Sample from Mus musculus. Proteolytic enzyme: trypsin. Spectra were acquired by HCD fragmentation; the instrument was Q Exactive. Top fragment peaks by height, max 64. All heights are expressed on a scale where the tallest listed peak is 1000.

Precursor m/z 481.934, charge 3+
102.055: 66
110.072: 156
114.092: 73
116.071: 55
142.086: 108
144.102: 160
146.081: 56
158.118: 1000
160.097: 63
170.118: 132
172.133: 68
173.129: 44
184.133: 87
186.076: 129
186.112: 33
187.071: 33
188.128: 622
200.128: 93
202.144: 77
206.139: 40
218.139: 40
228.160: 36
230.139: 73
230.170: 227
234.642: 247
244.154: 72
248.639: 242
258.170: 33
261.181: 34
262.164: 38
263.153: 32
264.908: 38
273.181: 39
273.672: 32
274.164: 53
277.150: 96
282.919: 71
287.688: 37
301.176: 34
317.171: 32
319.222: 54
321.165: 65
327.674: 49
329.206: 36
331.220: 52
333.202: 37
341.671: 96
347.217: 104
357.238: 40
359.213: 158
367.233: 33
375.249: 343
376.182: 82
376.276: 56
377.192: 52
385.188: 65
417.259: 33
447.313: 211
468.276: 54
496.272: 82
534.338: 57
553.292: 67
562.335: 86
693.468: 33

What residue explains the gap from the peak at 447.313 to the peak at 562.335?
Gap 115.022: aspartate (D), residue mass 115.027.

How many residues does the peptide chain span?
9 residues long.

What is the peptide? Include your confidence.
(+229.16)-EHGESLDK(+229.16)A, high

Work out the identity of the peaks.
447.313 y2; 562.335 y3; 359.213 b1; 496.272 b2; 248.639 b2^2; 553.292 b3; 277.150 b3^2; 341.671 b4^2; 385.188 b5^2; 329.206 y4-H2O^2; 376.182 b5-H2O^2; 331.220 a1; 468.276 a2; 102.055 imm E; 110.072 imm H; 230.170 whole tag

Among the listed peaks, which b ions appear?
b1, b2, b3, b4 and b5.

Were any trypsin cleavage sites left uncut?
After K8; 1 in total.